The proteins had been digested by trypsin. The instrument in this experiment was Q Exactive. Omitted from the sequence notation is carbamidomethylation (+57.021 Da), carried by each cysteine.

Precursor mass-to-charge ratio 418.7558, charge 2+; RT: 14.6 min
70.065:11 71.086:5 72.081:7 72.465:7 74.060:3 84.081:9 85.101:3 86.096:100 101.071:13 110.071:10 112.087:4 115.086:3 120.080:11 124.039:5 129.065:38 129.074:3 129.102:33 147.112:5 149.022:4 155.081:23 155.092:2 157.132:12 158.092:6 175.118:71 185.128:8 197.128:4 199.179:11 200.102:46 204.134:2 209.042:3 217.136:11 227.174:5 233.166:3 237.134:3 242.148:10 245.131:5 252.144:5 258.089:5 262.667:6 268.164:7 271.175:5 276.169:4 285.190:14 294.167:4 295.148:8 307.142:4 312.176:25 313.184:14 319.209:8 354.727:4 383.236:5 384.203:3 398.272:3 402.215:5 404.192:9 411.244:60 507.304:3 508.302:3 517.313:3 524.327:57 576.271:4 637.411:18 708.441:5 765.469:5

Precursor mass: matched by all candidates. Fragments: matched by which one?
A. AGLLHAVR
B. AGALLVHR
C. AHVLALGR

B

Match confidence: 99%
Fragment assignments: immonium L/I 86.096, y1+ 175.118, y3+ 411.244, y4+ 524.327, b3+ 200.102, b2+ 129.065, y2+ 312.176, y5+ 637.411, a4+ 285.190, b4+ 313.184, a2+ 101.071, int. AL-CO 157.132, int. LL-CO 199.179, int. GAL 242.148, immonium H 110.071, y2-NH3+ 295.148, int. AL 185.128, y5++ 319.209, immonium V 72.081, y1-NH3+ 158.092, y4++ 262.667, y7++ 383.236, y6+ 708.441, int. LL 227.174, y7+ 765.469, y6++ 354.727, y2-H2O+ 294.167, immonium R-NH3 112.087, int. VH 237.134, y4-NH3+ 507.304